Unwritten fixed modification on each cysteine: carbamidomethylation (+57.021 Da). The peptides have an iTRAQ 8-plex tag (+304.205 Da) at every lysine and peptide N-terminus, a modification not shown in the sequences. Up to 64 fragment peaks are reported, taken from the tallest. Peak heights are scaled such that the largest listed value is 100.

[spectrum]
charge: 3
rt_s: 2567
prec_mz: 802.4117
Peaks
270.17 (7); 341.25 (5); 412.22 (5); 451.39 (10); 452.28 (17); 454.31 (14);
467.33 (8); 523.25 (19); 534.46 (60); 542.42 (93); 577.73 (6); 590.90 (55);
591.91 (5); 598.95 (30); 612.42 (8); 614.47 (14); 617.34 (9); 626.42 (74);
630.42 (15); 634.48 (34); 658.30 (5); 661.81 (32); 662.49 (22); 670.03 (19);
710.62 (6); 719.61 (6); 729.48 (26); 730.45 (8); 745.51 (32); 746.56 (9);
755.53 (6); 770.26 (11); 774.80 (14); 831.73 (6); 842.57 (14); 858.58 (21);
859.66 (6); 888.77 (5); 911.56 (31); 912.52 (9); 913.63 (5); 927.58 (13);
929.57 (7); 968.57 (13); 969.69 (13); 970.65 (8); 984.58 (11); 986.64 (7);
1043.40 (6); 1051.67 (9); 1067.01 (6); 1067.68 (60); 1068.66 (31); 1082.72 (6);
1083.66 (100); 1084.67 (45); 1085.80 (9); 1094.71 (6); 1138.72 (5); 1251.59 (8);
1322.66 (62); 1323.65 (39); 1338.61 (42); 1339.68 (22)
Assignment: M(diox)APYQGPDAAPGALDYK
ID confidence: fairly confident
Formula: C93[13C]14H165N25[15N]2O33S; Matched intensity: 32%; Observed mass: 2404.213 Da
Annotation: y1 451.39, y2 614.47, y3 729.48, y4 842.57, y7 1067.68, y7++ 534.46, y8 1138.72, y16++ 969.69, b5 927.58, b6 984.58, b8++ 598.95, b9++ 634.48, b10 1338.61, b10++ 670.03, y3 iso1 730.45, y7 iso1 1068.66, b10 iso1 1339.68

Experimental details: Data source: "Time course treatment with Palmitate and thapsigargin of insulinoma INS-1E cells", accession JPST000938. The analysed material came from Rattus rattus. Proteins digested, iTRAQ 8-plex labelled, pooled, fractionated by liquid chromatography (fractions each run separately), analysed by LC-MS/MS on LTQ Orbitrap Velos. Sample details: material: INS-1E insulinoma cells; strain: INS-1E. Protein cleavage by trypsin. Acquired on LTQ Orbitrap Velos with CID. Fragments were measured at unit resolution, so match them within 0.5 m/z.